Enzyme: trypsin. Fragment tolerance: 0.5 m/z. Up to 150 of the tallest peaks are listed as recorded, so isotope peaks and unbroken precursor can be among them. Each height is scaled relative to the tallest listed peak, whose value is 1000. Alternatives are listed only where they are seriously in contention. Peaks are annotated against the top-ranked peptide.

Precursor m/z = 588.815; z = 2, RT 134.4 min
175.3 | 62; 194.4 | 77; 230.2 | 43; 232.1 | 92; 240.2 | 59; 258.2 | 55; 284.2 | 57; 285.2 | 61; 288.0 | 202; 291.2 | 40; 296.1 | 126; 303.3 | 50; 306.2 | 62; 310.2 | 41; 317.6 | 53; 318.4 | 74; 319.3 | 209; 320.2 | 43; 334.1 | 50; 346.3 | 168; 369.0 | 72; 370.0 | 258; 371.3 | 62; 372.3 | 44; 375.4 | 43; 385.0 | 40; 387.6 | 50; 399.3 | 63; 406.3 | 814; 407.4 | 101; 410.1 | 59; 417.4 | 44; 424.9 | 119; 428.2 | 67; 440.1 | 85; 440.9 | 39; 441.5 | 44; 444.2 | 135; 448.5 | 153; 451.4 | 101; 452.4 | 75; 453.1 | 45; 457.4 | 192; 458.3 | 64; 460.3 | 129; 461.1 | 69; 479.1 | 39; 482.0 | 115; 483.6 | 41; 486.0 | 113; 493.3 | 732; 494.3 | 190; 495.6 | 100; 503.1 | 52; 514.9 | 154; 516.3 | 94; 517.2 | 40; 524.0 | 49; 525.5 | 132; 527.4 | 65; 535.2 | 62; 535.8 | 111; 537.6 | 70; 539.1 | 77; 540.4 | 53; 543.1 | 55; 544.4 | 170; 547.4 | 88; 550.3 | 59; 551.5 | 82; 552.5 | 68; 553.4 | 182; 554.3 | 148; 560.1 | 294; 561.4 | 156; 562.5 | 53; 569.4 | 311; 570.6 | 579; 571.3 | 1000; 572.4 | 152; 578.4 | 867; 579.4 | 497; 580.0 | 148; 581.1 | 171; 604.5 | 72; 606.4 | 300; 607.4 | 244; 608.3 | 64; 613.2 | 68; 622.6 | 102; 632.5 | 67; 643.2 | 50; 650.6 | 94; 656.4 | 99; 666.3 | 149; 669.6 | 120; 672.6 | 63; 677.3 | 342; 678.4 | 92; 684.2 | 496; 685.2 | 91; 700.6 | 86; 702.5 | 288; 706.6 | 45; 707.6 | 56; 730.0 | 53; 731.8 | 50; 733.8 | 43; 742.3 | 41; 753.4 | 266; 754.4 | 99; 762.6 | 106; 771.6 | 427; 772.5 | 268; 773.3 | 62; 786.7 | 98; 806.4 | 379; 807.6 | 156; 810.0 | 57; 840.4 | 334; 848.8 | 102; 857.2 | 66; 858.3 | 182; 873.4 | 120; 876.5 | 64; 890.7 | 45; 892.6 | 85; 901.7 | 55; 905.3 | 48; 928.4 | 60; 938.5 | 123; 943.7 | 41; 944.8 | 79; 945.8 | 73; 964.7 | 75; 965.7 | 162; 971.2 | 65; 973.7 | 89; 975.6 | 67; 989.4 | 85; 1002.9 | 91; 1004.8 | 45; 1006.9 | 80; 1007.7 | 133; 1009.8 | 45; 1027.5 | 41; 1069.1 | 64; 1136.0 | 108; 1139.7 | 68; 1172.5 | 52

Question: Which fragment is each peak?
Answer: a3 230.2; y2 232.1; b3-H2O 240.2; b3 258.2; y3 319.3; y4 406.3; y4 M+1 407.4; y9++ 460.3; y5 493.3; y5 M+1 494.3; b6 571.3; b6 M+1 572.4; p-H2O++ 580.0; y6 606.4; y7 677.3; y7 M+1 678.4; b7 684.2; b7 M+1 685.2; b8-H2O 753.4; b8-H2O M+1 754.4; b8 771.6; b8 M+1 772.5; y8 806.4; y8 M+1 807.6; b9-H2O 840.4

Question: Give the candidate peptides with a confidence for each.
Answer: GLSIEAISSSGR
Chance of being right: 99%

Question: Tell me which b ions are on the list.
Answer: b3, b6, b7 and b8.

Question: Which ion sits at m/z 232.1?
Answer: The m/z 232.1 peak is y2, meaning the last 2 residues (GR), charge 1+.

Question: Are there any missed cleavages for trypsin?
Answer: None.

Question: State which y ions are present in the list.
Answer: y2, y3, y4, y5, y6, y7, y8 and y9.